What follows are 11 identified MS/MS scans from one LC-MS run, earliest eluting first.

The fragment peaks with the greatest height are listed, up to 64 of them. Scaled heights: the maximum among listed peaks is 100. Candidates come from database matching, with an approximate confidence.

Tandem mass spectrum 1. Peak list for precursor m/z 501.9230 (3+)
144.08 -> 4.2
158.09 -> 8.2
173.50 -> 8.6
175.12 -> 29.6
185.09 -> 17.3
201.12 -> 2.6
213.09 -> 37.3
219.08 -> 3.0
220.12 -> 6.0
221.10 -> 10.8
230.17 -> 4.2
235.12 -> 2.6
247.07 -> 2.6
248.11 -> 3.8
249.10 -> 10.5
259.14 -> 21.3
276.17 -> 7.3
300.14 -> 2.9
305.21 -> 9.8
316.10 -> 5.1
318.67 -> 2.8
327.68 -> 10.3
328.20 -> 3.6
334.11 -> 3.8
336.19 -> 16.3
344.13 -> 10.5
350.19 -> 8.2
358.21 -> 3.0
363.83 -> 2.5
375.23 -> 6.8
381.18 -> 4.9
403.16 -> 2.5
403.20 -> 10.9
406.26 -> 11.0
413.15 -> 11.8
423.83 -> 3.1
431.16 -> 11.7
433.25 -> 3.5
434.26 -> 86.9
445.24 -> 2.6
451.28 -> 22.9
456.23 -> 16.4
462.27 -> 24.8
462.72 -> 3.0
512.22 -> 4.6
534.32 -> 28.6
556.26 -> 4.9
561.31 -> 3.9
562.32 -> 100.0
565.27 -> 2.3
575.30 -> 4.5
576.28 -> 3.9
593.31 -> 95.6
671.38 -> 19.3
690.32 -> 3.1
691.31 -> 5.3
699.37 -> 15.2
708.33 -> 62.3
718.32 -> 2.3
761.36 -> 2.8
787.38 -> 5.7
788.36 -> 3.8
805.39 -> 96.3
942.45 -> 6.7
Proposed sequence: [TMTpro]-EQHPDMSVTR
Confidence: almost certain, 99%
Modified residues: a TMTpro tag on the N-terminus
Formula: C56[13C]7H103N17[15N]2O21S
Marked peaks:
y1+ 175.12
y2+ 276.17
y3+ 375.23
y4+ 462.27
y5+ 593.31
y6+ 708.33
y7+ 805.39
y7++ 403.20
y8+ 942.45
b1+ 434.26
b2+ 562.32
b3+ 699.37
b3++ 350.19
b5++ 456.23
b7++ 565.27
y1-NH3+ 158.09
y2-NH3+ 259.14
y3-NH3+ 358.21
y4-NH3+ 445.24
y5-H2O+ 575.30
y5-NH3+ 576.28
y6-H2O+ 690.32
y6-NH3+ 691.31
y7-H2O+ 787.38
y7-NH3+ 788.36
y8-H2O++ 462.72
b7-H2O++ 556.26
a1+ 406.26
a2+ 534.32
a3+ 671.38
internal-PD-CO 185.09
internal-VT 201.12
internal-PD 213.09
internal-MS 219.08
internal-HP 235.12
internal-DM 247.07
internal-DMS-H2O 316.10
internal-DMS 334.11
internal-PDM 344.13
internal-PDMS 431.16
whole tag 305.21

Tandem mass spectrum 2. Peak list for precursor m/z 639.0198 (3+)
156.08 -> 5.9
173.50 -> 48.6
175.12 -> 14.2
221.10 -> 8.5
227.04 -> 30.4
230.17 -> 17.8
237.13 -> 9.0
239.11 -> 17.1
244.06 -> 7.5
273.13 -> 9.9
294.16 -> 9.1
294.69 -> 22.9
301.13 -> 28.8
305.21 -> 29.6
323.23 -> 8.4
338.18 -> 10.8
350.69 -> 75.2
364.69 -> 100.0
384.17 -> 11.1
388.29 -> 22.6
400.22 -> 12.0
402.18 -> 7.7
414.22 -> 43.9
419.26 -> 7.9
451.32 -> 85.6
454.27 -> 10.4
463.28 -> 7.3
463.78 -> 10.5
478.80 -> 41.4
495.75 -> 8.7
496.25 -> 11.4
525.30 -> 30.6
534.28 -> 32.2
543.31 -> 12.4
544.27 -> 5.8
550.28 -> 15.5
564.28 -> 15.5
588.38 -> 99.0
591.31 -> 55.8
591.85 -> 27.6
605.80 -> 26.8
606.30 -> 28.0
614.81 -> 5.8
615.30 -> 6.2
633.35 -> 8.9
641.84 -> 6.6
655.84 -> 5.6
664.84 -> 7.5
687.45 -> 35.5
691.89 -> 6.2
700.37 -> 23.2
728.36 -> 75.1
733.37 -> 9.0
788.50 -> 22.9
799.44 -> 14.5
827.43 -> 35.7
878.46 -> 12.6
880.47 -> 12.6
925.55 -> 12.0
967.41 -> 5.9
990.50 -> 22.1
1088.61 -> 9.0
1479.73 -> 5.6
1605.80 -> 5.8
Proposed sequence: [TMTpro]-NDGHVYHTVHK[TMTpro]
Confidence: almost certain, 99%
Modified residues: a TMTpro tag on the N-terminus and a TMTpro tag on K11
Formula: C73[13C]14H133N21[15N]4O23
Marked peaks:
y1+ 451.32
y2+ 588.38
y2++ 294.69
y3+ 687.45
y4+ 788.50
y5+ 925.55
y5++ 463.28
y6+ 1088.61
b1+ 419.26
b2+ 534.28
b3+ 591.31
b4+ 728.36
b4++ 364.69
b5+ 827.43
b5++ 414.22
b6+ 990.50
b6++ 495.75
b7++ 564.28
b8++ 614.81
y5-H2O++ 454.27
b8-H2O++ 605.80
a4+ 700.37
a5+ 799.44
precursor-NH3+++ 633.35
internal-HT-H2O 221.10
internal-HV 237.13
internal-HT 239.11
internal-YH-CO 273.13
internal-GHV 294.16
internal-YH 301.13
internal-HTV 338.18
internal-YHT-H2O 384.17
internal-YHT 402.18
whole tag 305.21
b8-H2O++ 13C 606.30
b8++ 13C 615.30

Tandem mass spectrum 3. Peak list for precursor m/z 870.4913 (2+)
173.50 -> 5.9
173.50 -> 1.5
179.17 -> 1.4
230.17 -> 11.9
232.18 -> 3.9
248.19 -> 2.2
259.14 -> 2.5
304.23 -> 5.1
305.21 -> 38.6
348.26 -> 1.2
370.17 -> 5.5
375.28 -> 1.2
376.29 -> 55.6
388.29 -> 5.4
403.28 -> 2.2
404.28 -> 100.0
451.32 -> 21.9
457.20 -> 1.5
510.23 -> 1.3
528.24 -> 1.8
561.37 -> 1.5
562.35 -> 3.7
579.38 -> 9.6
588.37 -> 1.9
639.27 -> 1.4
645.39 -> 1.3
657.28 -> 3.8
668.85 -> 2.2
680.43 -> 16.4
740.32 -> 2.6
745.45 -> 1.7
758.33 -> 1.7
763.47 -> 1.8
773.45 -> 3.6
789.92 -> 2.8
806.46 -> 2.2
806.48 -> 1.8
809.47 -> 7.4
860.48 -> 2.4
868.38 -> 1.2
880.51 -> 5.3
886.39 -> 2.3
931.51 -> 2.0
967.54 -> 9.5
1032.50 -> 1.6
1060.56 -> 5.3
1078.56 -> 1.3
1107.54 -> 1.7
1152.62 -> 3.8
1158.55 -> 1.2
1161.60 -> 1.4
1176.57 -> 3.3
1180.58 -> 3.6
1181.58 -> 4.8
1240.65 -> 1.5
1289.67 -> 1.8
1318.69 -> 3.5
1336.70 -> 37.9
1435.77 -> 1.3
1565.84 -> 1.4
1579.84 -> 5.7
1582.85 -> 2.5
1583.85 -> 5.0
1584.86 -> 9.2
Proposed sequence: [TMTpro]-VPSGQSAETQK[TMTpro]
Confidence: almost certain, 99%
Modified residues: a TMTpro tag on the N-terminus and a TMTpro tag on K11
Formula: C62[13C]14H128N16[15N]4O25
Marked peaks:
y1+ 451.32
y2+ 579.38
y3+ 680.43
y4+ 809.47
y5+ 880.51
y6+ 967.54
y8+ 1152.62
y10+ 1336.70
y10++ 668.85
b1+ 404.28
b3+ 588.37
b4+ 645.39
b5+ 773.45
b6+ 860.48
b7+ 931.51
b8+ 1060.56
b9+ 1161.60
b10+ 1289.67
y2-H2O+ 561.37
y2-NH3+ 562.35
y7-NH3+ 1078.56
y10-H2O+ 1318.69
a1+ 376.29
a5+ 745.45
internal-PSGQ 370.17
internal-PSGQS 457.20
internal-PSGQSA 528.24
whole tag 305.21

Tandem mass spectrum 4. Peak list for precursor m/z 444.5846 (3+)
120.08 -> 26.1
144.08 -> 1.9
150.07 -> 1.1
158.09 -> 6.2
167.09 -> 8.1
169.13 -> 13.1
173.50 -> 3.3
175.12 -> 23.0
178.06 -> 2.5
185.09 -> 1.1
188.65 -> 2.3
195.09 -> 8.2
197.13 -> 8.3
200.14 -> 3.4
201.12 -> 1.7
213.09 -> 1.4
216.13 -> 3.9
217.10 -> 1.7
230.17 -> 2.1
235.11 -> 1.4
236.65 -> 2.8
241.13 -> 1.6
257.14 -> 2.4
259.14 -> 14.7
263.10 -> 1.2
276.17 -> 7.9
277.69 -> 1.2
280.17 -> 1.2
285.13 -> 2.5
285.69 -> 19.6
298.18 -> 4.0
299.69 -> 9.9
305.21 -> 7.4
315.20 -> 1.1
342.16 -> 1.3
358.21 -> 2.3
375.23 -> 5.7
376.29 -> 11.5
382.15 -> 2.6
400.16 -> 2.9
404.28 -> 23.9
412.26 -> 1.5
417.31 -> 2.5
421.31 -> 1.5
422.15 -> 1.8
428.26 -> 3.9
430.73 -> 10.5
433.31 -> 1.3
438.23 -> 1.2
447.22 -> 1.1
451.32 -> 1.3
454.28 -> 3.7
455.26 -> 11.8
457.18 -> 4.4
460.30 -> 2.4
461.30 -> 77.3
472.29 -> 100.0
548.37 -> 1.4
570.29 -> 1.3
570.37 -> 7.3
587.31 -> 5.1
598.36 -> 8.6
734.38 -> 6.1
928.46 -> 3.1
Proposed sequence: [TMTpro]-VGHFDPVTR
Confidence: almost certain, 99%
Modified residues: a TMTpro tag on the N-terminus
Formula: C54[13C]7H95N15[15N]2O16
Marked peaks:
y1+ 175.12
y2+ 276.17
y3+ 375.23
y4+ 472.29
y4++ 236.65
y5+ 587.31
y6+ 734.38
y8+ 928.46
b1+ 404.28
b2+ 461.30
b3+ 598.36
b3++ 299.69
b5++ 430.73
y1-NH3+ 158.09
y2-NH3+ 259.14
y3-NH3+ 358.21
y4-H2O+ 454.28
y4-NH3+ 455.26
y5-NH3+ 570.29
a1+ 376.29
a2+ 433.31
a3+ 570.37
internal-GH-CO 167.09
internal-PV-CO 169.13
internal-DP-CO 185.09
internal-GH 195.09
internal-PV 197.13
internal-VT 201.12
internal-DP 213.09
internal-FD-CO 235.11
internal-HF-CO 257.14
internal-FD 263.10
internal-PVT-H2O 280.17
internal-HF 285.13
internal-PVT 298.18
internal-GHF 342.16
internal-HFD 400.16
internal-GHFD 457.18
imm F 120.08
whole tag 305.21

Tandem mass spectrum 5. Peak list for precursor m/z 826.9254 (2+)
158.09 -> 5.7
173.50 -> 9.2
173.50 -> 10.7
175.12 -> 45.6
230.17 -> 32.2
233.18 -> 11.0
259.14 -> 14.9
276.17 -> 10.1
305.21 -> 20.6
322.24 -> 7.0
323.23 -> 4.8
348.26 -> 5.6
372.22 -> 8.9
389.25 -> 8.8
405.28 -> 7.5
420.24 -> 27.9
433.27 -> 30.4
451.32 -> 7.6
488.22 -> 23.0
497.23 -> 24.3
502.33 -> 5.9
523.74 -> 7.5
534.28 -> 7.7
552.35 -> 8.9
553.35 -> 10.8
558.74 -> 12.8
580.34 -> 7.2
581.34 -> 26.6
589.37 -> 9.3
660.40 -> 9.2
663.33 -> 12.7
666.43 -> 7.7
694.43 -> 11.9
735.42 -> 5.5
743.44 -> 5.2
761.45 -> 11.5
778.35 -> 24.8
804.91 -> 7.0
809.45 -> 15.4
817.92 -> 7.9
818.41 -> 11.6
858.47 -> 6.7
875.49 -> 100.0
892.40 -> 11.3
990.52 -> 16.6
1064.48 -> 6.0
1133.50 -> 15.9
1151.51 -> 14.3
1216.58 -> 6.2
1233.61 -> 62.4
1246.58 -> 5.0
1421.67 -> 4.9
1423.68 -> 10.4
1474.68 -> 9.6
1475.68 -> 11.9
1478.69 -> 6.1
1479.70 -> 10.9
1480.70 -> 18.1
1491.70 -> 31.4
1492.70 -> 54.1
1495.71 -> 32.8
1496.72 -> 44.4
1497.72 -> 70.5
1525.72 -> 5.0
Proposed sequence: [TMTpro]-DNEDNTASILTR
Confidence: almost certain, 99%
Modified residues: a TMTpro tag on the N-terminus
Formula: C61[13C]7H114N18[15N]2O27
Marked peaks:
y1+ 175.12
y2+ 276.17
y3+ 389.25
y4+ 502.33
y5+ 589.37
y6+ 660.40
y7+ 761.45
y8+ 875.49
y9+ 990.52
y11+ 1233.61
b1+ 420.24
b2+ 534.28
b3+ 663.33
b4+ 778.35
b5+ 892.40
b7+ 1064.48
b8+ 1151.51
y1-NH3+ 158.09
y2-NH3+ 259.14
y3-NH3+ 372.22
y7-H2O+ 743.44
y8-NH3+ 858.47
y11-NH3+ 1216.58
b8-H2O+ 1133.50
b9-H2O+ 1246.58
precursor-H2O++ 817.92
precursor-NH3++ 818.41
whole tag 305.21

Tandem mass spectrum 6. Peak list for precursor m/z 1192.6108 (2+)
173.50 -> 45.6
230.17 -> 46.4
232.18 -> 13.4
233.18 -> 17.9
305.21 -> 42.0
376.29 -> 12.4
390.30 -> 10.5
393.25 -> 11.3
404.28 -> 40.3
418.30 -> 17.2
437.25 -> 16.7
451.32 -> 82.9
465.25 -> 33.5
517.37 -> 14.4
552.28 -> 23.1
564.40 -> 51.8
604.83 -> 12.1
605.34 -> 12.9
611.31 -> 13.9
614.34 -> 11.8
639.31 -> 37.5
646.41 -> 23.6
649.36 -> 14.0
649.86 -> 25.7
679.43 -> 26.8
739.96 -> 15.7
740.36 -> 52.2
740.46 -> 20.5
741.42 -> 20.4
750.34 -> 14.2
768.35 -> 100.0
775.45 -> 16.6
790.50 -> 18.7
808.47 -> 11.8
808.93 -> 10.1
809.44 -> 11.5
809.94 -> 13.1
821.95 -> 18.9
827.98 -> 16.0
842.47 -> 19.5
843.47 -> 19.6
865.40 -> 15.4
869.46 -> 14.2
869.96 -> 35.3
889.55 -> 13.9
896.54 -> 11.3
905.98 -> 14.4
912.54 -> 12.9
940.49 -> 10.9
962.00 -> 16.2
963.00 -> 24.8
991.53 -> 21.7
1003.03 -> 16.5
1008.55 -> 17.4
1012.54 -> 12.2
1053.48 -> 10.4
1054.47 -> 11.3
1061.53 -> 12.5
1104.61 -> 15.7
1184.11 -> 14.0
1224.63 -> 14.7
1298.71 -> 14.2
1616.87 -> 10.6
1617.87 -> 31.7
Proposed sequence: [TMTpro]-C[Carbamidomethyl]SSEPPVVTDEAEDLK[TMTpro]
Confidence: almost certain, 99%
Modified residues: a TMTpro tag on the N-terminus, carbamidomethylation on C1 and a TMTpro tag on K16
Formula: C89[13C]14H168N20[15N]4O37S
Marked peaks:
y1+ 451.32
y2+ 564.40
y3+ 679.43
y4+ 808.47
y6+ 1008.55
y8+ 1224.63
y12+ 1616.87
y12++ 808.93
b1+ 465.25
b2+ 552.28
b3+ 639.31
b4+ 768.35
b5+ 865.40
b7+ 1061.53
y6-NH3+ 991.53
b4-H2O+ 750.34
a1+ 437.25
a3+ 611.31
a4+ 740.36
precursor-NH3++ 1184.11
internal-PPVV 393.25
whole tag 305.21
y12++ 13C 809.44
y12++ 13C2 809.94

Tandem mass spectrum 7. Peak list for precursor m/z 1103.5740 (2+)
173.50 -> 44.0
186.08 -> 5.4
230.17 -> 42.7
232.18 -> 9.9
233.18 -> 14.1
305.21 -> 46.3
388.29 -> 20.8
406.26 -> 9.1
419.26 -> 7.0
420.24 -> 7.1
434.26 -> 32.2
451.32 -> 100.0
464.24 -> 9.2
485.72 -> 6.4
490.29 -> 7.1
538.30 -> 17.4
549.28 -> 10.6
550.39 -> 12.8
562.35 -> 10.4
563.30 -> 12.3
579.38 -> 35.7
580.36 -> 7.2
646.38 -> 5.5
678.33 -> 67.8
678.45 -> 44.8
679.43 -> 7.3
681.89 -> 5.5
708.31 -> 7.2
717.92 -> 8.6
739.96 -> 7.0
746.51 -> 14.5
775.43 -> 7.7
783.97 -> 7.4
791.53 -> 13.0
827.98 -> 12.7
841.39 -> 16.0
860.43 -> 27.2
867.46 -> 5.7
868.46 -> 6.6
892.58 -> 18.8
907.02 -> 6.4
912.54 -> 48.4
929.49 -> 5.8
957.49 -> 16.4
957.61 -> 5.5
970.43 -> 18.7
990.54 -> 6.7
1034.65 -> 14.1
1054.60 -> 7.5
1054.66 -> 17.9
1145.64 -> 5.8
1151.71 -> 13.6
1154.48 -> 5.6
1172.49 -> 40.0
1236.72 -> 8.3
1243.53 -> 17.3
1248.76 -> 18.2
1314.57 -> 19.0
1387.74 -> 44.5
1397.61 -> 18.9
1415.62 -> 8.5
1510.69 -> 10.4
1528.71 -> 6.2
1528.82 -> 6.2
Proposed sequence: [TMTpro]-EEDYESDAATIVQK[TMTpro]
Confidence: almost certain, 99%
Modified residues: a TMTpro tag on the N-terminus and a TMTpro tag on K14
Formula: C83[13C]14H154N18[15N]4O35
Marked peaks:
y1+ 451.32
y2+ 579.38
y3+ 678.45
y4+ 791.53
y5+ 892.58
y7+ 1034.65
y9+ 1236.72
y11+ 1528.82
b1+ 434.26
b2+ 563.30
b3+ 678.33
b4+ 841.39
b5+ 970.43
b7+ 1172.49
b8+ 1243.53
b9+ 1314.57
b10+ 1415.62
b11+ 1528.71
y2-NH3+ 562.35
b7-H2O+ 1154.48
b10-H2O+ 1397.61
b11-H2O+ 1510.69
a1+ 406.26
whole tag 305.21

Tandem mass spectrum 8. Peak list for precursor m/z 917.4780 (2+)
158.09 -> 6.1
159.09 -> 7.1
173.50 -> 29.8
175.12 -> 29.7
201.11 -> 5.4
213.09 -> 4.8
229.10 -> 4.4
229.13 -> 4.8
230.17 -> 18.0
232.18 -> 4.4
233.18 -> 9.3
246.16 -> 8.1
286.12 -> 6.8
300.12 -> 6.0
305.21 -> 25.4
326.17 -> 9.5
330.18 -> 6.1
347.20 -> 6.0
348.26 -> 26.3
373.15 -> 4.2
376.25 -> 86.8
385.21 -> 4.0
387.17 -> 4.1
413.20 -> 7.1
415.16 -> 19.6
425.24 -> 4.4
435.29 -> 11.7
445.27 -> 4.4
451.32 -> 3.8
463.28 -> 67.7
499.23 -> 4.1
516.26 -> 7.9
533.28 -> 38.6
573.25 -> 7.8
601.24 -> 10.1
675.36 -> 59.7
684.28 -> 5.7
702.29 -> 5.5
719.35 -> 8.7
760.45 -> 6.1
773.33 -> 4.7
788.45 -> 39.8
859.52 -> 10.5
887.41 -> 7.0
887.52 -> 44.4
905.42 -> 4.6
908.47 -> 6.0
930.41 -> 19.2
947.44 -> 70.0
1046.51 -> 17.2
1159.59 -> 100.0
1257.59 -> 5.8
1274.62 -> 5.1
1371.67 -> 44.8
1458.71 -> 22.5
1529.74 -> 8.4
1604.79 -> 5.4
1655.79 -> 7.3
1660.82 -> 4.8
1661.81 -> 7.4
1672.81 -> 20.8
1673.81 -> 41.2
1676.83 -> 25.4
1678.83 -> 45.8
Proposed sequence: [TMTpro]-ASPDLVPMGEWTAR
Confidence: almost certain, 99%
Modified residues: a TMTpro tag on the N-terminus
Formula: C75[13C]7H129N19[15N]2O24S
Marked peaks:
y1+ 175.12
y2+ 246.16
y3+ 347.20
y4+ 533.28
y6+ 719.35
y8+ 947.44
y9+ 1046.51
y10+ 1159.59
y11+ 1274.62
y12+ 1371.67
y13+ 1458.71
b1+ 376.25
b2+ 463.28
b4+ 675.36
b5+ 788.45
b6+ 887.52
y1-NH3+ 158.09
y2-NH3+ 229.13
y3-NH3+ 330.18
y4-NH3+ 516.26
y8-NH3+ 930.41
y11-NH3+ 1257.59
b2-H2O+ 445.27
a1+ 348.26
a2+ 435.29
a5+ 760.45
a6+ 859.52
precursor-H2O++ 908.47
internal-PM-CO 201.11
internal-PD 213.09
internal-PM 229.10
internal-PMG 286.12
internal-SPD 300.12
internal-PDL 326.17
internal-GEW 373.15
internal-SPDL 413.20
internal-PMGE 415.16
internal-PDLV 425.24
internal-PMGEW 601.24
internal-PMGEWT 702.29
imm W 159.09
whole tag 305.21

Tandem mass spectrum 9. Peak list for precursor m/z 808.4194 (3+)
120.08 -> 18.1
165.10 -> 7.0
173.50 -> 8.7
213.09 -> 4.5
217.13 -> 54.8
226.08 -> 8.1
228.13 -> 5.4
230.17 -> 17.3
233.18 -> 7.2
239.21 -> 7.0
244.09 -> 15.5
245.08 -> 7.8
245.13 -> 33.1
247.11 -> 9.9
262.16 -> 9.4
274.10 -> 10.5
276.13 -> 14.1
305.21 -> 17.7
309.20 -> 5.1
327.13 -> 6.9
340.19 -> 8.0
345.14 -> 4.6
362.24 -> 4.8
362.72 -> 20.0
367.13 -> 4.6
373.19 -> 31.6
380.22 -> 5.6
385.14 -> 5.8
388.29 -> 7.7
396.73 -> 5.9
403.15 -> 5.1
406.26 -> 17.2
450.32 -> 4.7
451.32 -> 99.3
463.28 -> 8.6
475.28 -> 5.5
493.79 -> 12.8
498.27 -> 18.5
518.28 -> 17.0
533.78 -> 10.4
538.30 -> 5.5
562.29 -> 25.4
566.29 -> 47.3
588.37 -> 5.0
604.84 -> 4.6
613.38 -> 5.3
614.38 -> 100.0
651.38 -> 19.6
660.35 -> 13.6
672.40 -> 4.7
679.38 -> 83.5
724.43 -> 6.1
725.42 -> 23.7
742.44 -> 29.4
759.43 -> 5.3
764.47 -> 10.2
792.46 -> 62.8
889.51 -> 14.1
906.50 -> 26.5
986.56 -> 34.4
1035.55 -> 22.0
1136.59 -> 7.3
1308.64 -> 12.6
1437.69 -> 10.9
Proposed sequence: [TMTpro]-TC[Carbamidomethyl]LLNETGDEPFQYK[TMTpro]
Confidence: almost certain, 99%
Modified residues: a TMTpro tag on the N-terminus, carbamidomethylation on C2 and a TMTpro tag on K15
Formula: C95[13C]14H169N21[15N]4O34S
Marked peaks:
y1+ 451.32
y2+ 614.38
y3+ 742.44
y4+ 889.51
y5+ 986.56
y5++ 493.79
b1+ 406.26
b2+ 566.29
b3+ 679.38
b4+ 792.46
b5+ 906.50
b6+ 1035.55
b7+ 1136.59
b9+ 1308.64
b10+ 1437.69
y3-H2O+ 724.43
y3-NH3+ 725.42
a2+ 538.30
a3+ 651.38
a4+ 764.47
internal-PF-CO 217.13
internal-NE-H2O 226.08
internal-LN 228.13
internal-NE 244.09
internal-DE 245.08
internal-PF 245.13
internal-TGD 274.10
internal-FQ 276.13
internal-NET-H2O 327.13
internal-NET 345.14
internal-PFQ 373.19
internal-ETGD 403.15
imm F 120.08
whole tag 305.21

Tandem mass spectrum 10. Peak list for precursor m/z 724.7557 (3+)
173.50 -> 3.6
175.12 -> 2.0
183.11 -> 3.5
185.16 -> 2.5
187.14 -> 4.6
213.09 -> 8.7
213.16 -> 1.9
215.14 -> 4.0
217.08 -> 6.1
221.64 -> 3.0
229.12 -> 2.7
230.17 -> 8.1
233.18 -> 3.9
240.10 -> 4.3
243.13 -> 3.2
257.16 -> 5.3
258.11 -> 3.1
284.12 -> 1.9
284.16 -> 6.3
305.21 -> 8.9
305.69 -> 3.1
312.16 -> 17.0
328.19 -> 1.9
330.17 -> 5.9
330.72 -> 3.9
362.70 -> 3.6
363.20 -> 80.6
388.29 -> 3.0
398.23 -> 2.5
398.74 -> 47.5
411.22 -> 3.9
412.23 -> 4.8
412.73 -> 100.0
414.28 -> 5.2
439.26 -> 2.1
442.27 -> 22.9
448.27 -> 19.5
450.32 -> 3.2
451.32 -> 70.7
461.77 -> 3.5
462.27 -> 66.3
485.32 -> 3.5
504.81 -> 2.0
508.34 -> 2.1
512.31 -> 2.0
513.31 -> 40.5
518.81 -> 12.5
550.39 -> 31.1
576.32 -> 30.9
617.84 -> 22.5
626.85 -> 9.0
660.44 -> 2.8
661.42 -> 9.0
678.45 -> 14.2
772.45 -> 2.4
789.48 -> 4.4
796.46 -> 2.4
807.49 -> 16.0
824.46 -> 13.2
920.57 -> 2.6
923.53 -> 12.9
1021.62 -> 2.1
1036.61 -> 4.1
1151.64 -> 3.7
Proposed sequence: [TMTpro]-HAPDVVLDTLEQVK[TMTpro]
Confidence: almost certain, 99%
Modified residues: a TMTpro tag on the N-terminus and a TMTpro tag on K14
Formula: C85[13C]14H164N20[15N]4O29
Marked peaks:
y1+ 451.32
y2+ 550.39
y3+ 678.45
y4+ 807.49
y5+ 920.57
y6+ 1021.62
b1+ 442.27
b1++ 221.64
b2+ 513.31
b2++ 257.16
b3++ 305.69
b4++ 363.20
b5+ 824.46
b5++ 412.73
b6+ 923.53
b6++ 462.27
b7+ 1036.61
b7++ 518.81
b8+ 1151.64
b8++ 576.32
b9++ 626.85
y3-H2O+ 660.44
y3-NH3+ 661.42
y4-H2O+ 789.48
b9-H2O++ 617.84
a1+ 414.28
a2+ 485.32
a5+ 796.46
internal-VL-CO 185.16
internal-TL-CO 187.14
internal-PD 213.09
internal-VL 213.16
internal-TL 215.14
internal-DT 217.08
internal-LD 229.12
internal-EQ-H2O 240.10
internal-LE 243.13
internal-EQ 258.11
internal-APD 284.12
internal-PDV 312.16
internal-VLD 328.19
internal-LDT 330.17
internal-PDVV 411.22
whole tag 305.21

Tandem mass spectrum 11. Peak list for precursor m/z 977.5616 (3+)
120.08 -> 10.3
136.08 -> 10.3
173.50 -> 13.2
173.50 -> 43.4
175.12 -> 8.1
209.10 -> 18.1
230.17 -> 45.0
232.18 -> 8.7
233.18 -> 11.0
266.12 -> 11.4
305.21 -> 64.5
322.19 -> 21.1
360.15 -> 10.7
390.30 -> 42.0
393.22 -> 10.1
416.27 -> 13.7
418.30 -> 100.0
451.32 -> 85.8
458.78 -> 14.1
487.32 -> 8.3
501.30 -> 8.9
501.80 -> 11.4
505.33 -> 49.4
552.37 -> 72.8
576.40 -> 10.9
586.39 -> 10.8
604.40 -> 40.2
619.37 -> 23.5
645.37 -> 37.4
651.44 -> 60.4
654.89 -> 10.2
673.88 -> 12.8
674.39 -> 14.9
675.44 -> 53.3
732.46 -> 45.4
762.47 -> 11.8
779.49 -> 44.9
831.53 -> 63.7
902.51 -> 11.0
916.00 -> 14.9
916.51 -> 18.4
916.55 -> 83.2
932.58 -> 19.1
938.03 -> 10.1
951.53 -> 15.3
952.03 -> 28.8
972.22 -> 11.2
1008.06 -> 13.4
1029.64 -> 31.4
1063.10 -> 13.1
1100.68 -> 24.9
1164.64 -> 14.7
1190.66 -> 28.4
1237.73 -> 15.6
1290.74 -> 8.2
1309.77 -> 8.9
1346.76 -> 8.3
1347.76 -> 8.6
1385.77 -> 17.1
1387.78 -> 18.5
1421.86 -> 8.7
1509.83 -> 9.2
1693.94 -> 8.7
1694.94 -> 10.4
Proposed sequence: [TMTpro]-ISVAGVTSGNVGYLAHAIHQVTK[TMTpro]
Confidence: almost certain, 99%
Modified residues: a TMTpro tag on the N-terminus and a TMTpro tag on K23
Formula: C119[13C]14H218N32[15N]4O37
Marked peaks:
y1+ 451.32
y2+ 552.37
y3+ 651.44
y4+ 779.49
y5+ 916.55
y5++ 458.78
y6+ 1029.64
y7+ 1100.68
y8+ 1237.73
y8++ 619.37
y9++ 654.89
y10+ 1421.86
b1+ 418.30
b2+ 505.33
b3+ 604.40
b4+ 675.44
b5+ 732.46
b6+ 831.53
b7+ 932.58
b10+ 1190.66
b12+ 1346.76
b13+ 1509.83
b15+ 1693.94
b16++ 916.00
b17++ 951.53
b18++ 1008.06
y4-NH3+ 762.47
b2-H2O+ 487.32
b3-H2O+ 586.39
a1+ 390.30
a3+ 576.40
internal-AH 209.10
internal-HQ 266.12
internal-LAH 322.19
internal-TSGN 360.15
internal-LAHA 393.22
imm Y 136.08
whole tag 305.21
b16++ 13C 916.51
b17++ 13C 952.03
b12+ 13C 1347.76
b15+ 13C 1694.94

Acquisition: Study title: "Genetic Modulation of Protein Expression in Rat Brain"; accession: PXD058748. Sample species: Rattus norvegicus. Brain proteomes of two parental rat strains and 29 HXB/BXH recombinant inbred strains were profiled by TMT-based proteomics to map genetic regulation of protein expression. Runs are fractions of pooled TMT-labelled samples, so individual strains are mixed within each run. Conditions of this sample: material: whole brain. Digested with trypsin. Data were collected with HCD fragmentation on Orbitrap Fusion.